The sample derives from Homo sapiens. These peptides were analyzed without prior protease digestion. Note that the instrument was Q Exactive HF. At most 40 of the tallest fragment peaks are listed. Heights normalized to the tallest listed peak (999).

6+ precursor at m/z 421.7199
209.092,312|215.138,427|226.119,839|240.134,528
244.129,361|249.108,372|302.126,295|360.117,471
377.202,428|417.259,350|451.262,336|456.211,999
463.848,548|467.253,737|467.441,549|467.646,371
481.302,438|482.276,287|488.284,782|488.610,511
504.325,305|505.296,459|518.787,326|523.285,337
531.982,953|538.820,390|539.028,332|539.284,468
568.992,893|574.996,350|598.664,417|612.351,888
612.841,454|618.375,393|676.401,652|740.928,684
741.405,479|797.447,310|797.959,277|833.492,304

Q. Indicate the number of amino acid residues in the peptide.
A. Number of residues: 21.

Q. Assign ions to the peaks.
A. 249.108 = y2, 377.202 = y3, 505.296 = y4, 618.375 = y5, 833.492 = y7, 417.259 = y7++, 481.302 = y8++, 538.820 = y9++, 612.351 = y10++, 676.401 = y11++, 451.262 = y11+++, 740.928 = y12++, 797.447 = y13++, 531.982 = y13+++, 574.996 = y14+++, 598.664 = y15+++, 488.284 = y4-NH3, 244.129 = DK internal, 360.117 = PDM(ox) internal, 456.211 = DKPD internal, 797.959 = y13++ isotope

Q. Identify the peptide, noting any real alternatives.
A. (ac)-SDKPDM(ox)AEIEKFDKSKLKKTE (confident)

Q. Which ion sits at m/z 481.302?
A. Ion: y8++. m/z: 481.302. Corresponds to the last 8 residues (KSKLKKTE), charge 2+.